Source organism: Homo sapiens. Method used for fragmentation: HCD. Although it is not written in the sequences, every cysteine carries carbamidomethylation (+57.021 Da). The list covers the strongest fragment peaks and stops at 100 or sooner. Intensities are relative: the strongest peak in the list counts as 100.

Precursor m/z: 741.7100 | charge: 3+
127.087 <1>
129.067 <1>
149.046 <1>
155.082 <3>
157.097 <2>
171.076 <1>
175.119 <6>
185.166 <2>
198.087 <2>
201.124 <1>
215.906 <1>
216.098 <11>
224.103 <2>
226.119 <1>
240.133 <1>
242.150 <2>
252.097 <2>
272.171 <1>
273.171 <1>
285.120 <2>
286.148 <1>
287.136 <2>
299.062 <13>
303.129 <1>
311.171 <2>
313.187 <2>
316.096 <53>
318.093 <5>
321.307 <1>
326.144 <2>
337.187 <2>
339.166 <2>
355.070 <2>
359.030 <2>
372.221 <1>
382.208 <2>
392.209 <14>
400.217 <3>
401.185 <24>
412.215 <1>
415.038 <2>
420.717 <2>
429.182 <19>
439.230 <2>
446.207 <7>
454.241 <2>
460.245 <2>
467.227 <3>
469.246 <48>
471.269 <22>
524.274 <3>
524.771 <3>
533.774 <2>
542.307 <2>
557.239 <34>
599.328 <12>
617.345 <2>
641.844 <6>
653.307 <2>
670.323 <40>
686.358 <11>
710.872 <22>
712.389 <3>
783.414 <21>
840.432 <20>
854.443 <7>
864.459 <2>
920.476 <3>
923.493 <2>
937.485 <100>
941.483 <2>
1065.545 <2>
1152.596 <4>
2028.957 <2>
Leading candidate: QGMIQ[Deamidated]LALSGASQPGPSGAPAQR
Match probability: 65%
Alternative assignments: Q[Deamidated]GMIQLALSGASQPGPSGAPAQR (20%)
Precursor neutral mass: 2222.108 Da
What each peak is (first sequence): y1 175.119 | y4 471.269 | y5 542.307 | y6 599.328 | y7 686.358 | y8 783.414 | y8++ 392.209 | y9 840.432 | y9++ 420.717 | y10 937.485 | y10++ 469.246 | y11 1065.545 | y2-NH3 286.148 | y4-NH3 454.241 | y10-H2O++ 460.245 | y11-H2O++ 524.274 | PG-CO internal 127.087 | GA internal 129.067 | PG internal 155.082 | SQ-H2O internal 198.087 | LS internal 201.124 | SQ internal 216.098 | QP internal 226.119 | APA internal 240.133 | ASQ internal 287.136 | SGAS internal 303.129 | PGPS internal 339.166 | PGPSGA internal 467.227 | y11-H2O++ iso1 524.771